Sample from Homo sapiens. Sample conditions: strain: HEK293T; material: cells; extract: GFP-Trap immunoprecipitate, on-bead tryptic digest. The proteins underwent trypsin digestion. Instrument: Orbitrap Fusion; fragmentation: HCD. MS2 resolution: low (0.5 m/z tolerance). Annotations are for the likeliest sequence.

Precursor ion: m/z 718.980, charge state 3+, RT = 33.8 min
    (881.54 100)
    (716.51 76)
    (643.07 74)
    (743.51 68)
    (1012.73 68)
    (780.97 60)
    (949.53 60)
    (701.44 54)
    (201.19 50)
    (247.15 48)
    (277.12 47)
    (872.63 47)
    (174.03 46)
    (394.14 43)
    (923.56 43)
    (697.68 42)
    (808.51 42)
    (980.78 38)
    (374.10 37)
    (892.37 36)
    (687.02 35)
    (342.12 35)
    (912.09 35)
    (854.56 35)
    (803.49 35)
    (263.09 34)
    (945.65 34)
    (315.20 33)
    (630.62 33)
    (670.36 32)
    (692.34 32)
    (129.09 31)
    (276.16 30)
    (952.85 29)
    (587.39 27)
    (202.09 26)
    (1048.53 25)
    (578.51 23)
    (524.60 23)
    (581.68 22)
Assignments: y2 +DI at 247.15; y3 +M(+15.99) at 394.14; y5 +FE at 670.36; b14++ at 743.51; b16++ +FE at 881.54; b18++ +M(+15.99)D at 1012.73; a2 at 174.03
Sequence: NSPEDKRAGGEESQFEM(+15.99)DI, 0.90
PTMs: oxidation on M17
Explained intensity: 24%
Bonds covered: 4 of 18
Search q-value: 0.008
Protein: Eukaryotic translation initiation factor 4E-binding protein 1 (EIF4EBP1, Q13541)
Taxon: Homo sapiens
Order taken from the database: N1-Q14, F15-E16